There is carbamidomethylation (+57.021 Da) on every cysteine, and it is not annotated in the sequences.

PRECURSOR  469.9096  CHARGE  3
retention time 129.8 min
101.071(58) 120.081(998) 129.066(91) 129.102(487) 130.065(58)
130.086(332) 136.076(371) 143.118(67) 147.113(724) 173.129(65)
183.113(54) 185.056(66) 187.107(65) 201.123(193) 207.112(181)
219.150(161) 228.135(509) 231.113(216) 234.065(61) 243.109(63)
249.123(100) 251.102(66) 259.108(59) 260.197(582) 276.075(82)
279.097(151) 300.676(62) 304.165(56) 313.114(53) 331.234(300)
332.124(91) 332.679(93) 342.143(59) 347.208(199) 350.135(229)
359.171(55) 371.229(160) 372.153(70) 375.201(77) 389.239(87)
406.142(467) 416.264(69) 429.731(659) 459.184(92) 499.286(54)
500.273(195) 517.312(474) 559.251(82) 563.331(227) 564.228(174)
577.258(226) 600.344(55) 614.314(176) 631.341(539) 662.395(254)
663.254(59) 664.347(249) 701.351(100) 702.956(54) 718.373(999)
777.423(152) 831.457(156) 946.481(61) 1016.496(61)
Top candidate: AGVFSDLSNQELK [0.99]
Theoretical neutral mass: 1406.7042 Da
Species: Homo sapiens
Precursor neutral mass: 1406.707 Da
Fragment annotation: 147.113: y1, 260.197: y2, 389.239: y3, 631.341: y5, 718.373: y6, 831.457: y7, 946.481: y8, 129.066: b2, 228.135: b3, 375.201: b4, 577.258: b6, 129.102: y1-H2O, 130.086: y1-NH3, 371.229: y3-H2O, 499.286: y4-H2O, 500.273: y4-NH3, 614.314: y5-NH3, 701.351: y6-NH3, 1016.496: y9-NH3, 559.251: b6-H2O, 101.071: a2, 347.208: a4, 173.129: internal LS-CO, 183.113: internal LS-H2O, 201.123: internal LS, 243.109: internal NQ, 304.165: internal GVF, 332.124: internal FSD-H2O, 350.135: internal FSD, 372.153: internal NQE, 459.184: internal SNQE, 120.081: imm(F)

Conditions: Material from Homo sapiens was analysed. The sample: material: colorectal tissue, microdissected cells (FFPE); clinical group: normal mucosa. The proteins had been digested by trypsin. Fragmentation was carried out by HCD.